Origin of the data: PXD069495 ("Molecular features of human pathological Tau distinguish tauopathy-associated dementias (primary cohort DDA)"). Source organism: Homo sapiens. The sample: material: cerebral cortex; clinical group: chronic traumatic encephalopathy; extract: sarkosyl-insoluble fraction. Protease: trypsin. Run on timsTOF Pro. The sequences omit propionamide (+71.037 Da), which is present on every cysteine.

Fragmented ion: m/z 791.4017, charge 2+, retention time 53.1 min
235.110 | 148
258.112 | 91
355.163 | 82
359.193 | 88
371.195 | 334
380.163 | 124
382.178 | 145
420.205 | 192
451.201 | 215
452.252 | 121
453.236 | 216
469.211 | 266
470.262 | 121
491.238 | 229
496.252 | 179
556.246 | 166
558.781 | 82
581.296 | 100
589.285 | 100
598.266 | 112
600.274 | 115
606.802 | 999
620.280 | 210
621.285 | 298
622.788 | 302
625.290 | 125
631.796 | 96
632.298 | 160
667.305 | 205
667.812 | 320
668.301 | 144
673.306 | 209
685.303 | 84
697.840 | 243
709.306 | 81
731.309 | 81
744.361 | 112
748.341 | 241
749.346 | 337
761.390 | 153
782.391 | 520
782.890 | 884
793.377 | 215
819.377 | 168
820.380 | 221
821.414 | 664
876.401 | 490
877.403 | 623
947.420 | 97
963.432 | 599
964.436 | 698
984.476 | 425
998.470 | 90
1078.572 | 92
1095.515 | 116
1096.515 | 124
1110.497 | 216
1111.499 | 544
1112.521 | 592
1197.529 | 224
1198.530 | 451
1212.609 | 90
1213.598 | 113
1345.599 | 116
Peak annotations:
359.19  y3 +PDK
496.25  y4 +H
625.29  y5 +E
821.41  y7 +PV
984.48  y8 +Y
1112.52  y9 +Q
258.11  b2 +QE
371.20  b3 +L
470.26  b4 +V
761.39  b6 +QY
1095.52  y9-NH3
452.25  b4-H2O
453.24  b4-NH3
581.30  b5-NH3
744.36  b6-NH3
782.39  parent-H2O^2+
782.89  parent-NH3^2+
1096.52  y9-NH3 13C
Leading candidate: QELVQYPVEHPDK 99%
Modified residues: none | Molecular formula: C71H108N18O23 | Calculated monoisotopic mass: 1580.7835 Da | Cleavages seen: 8 of 12 | From protein: Transitional endoplasmic reticulum ATPase (VCP, P55072) | Position in protein: 490-502 | Observed mass: 1580.789 Da | Cleavage: one end was not made by the enzyme | Residues the ladder does not order: Q1-E2, P7-V8, P11-K13